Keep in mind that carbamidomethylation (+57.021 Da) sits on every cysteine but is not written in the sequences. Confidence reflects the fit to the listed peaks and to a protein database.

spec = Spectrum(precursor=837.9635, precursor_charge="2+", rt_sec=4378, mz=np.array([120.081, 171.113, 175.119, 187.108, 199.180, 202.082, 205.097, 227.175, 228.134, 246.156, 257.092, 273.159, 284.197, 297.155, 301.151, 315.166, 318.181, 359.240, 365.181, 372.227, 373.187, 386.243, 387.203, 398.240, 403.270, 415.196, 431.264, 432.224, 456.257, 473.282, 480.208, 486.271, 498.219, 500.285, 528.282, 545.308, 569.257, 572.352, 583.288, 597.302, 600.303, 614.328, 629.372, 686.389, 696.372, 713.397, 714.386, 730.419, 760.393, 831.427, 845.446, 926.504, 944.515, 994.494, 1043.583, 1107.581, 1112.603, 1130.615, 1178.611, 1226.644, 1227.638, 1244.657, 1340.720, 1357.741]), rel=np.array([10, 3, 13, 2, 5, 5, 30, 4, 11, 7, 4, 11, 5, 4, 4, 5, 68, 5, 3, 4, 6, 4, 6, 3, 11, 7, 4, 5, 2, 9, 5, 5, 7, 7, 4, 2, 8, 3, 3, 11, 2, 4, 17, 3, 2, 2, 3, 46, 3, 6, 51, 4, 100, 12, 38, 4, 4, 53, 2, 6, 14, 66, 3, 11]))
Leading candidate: FGLLNSVVDTGVNLAR (very strong, 99%)
PTMs: none
Formula: C74H123N21O23
Calculated mass: 1673.9101 Da
Bond coverage: 14 of 15
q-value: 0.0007
Neutral mass: 1673.912 Da
Stretches of unproven order: F1-G2
Peak annotations:
y9+	944.515
b3+	318.181
y12+	1244.657
y11+	1130.615
y8+	845.446
y7+	730.419
y10+	1043.583
b2+	205.097
y6+	629.372
y12-NH3+	1227.638
y1+	175.119
a4+	403.270
y13+	1357.741
internal LN	228.134
imm(F)	120.081
y4+	473.282
y2+	246.156
y12-H2O+	1226.644
y3+	359.240
internal LL-CO	199.180
internal NS	202.082
internal GLL	284.197
internal LNS	315.166
b6-H2O+	614.328
y9-H2O+	926.504
internal LL	227.175
internal NSV	301.151
b4+	431.264
b5-NH3+	528.282
internal LNS-H2O	297.155
y11-H2O+	1112.603
b7-NH3+	714.386
y13-NH3+	1340.720
internal GL	171.113
y5+	572.352
internal GLLN	398.240
b5+	545.308
internal SV	187.108
y4-NH3+	456.257
b7-H2O+	713.397

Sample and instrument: Sample: Capra hircus. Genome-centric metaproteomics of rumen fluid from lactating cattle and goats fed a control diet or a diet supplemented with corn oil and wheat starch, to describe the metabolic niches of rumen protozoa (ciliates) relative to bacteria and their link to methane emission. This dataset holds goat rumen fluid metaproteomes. The sample: material: rumen fluid. Enzyme: trypsin. Mass spectrometer used: Q Exactive HF.